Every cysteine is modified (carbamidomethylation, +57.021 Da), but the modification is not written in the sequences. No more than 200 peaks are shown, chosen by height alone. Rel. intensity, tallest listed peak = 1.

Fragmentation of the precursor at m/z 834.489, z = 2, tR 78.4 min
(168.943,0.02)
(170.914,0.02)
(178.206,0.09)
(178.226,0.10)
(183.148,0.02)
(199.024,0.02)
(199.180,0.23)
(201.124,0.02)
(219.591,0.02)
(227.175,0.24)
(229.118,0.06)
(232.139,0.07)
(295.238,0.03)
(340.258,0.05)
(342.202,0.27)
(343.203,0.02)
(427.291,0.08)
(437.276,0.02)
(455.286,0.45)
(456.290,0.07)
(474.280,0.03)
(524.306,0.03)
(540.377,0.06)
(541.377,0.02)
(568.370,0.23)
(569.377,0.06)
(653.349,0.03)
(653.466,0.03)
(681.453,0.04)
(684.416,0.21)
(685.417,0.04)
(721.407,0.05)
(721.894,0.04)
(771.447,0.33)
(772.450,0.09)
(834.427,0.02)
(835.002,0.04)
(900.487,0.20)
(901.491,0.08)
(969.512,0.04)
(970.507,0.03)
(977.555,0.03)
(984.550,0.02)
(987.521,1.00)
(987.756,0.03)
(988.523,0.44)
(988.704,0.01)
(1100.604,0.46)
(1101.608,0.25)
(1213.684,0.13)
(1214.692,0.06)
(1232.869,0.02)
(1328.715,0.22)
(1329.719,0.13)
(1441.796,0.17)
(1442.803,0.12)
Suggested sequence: IILDLISESPIK[GG]GR, 0.99
Intensity explained: 91%
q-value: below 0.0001
Residues the ladder does not order: P10-I11, G13-R14
Fragment matches: y8+ = 987.521, y9+ = 1100.604, b4+ = 455.286, y8+ 13C = 988.523, y6+ = 771.447, int(ILD) = 342.202, y9+ 13C = 1101.608, b2+ = 227.175, b5+ = 568.370, a2+ = 199.180, y11+ = 1328.715, y5+ = 684.416, y7+ = 900.487, y12+ = 1441.796, y11+ 13C = 1329.719, y10+ = 1213.684, y12+ 13C = 1442.803, y6+ 13C = 772.450, a4+ = 427.291, y7+ 13C = 901.491, y2+ = 232.139, b4+ 13C = 456.290, a5+ = 540.377, b5+ 13C = 569.377, y10+ 13C = 1214.692, int(LD) = 229.118, y12++ = 721.407, b3+ = 340.258, y5+ 13C = 685.417, b6+ = 681.453, y8-H2O+ = 969.512, y8-H2O+ 13C = 970.507, y3+ = 474.280, b9+ = 984.550, b4-H2O+ = 437.276, a5+ 13C = 541.377, int(ILD) 13C = 343.203, int(IS) = 201.124

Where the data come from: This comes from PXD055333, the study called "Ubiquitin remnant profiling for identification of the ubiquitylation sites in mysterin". This sample is of Homo sapiens origin. Sample details: strain: HEK293T; material: cells; genotype: mysterin RING finger mutant (H4014N) overexpression; extract: K-ε-GG ubiquitin remnant peptide enrichment. Digestion: trypsin. MS2 spectra: HCD, acquired on Orbitrap Fusion Lumos.